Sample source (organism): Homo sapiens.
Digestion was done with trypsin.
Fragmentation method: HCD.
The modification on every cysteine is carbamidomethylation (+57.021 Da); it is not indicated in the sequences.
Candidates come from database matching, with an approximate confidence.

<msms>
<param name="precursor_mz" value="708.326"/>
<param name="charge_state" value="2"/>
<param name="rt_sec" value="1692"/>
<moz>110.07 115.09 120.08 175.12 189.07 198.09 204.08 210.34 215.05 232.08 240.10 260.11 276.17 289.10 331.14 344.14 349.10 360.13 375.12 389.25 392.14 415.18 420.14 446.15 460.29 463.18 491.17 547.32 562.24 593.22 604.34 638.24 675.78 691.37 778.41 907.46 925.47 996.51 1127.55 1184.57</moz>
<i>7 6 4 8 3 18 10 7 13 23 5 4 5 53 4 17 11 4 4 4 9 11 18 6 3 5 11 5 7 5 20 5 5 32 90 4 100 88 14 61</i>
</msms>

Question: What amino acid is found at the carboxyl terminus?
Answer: The residue is arginine (R).

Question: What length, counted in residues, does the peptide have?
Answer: It has 14 residues.

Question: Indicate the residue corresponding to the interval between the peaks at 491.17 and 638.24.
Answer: Taking the difference yields 147.07, in agreement with phenylalanine (F), residue mass 147.07.

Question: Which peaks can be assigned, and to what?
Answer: 175.12 y1 | 276.17 y2 | 389.25 y3 | 460.29 y4 | 547.32 y5 | 604.34 y6 | 691.37 y7 | 778.41 y8 | 925.47 y9 | 996.51 y10 | 1127.55 y11 | 1184.57 y12 | 232.08 b2 | 289.10 b3 | 420.14 b4 | 491.17 b5 | 638.24 b6 | 907.46 y9-H2O | 204.08 a2 | 392.14 a4 | 463.18 a5 | 189.07 internal GM | 260.11 internal GMA | 349.10 internal CGM | 120.08 imm(F)

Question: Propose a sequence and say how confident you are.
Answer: ACGMAFSSGSALTR
Reliability: very high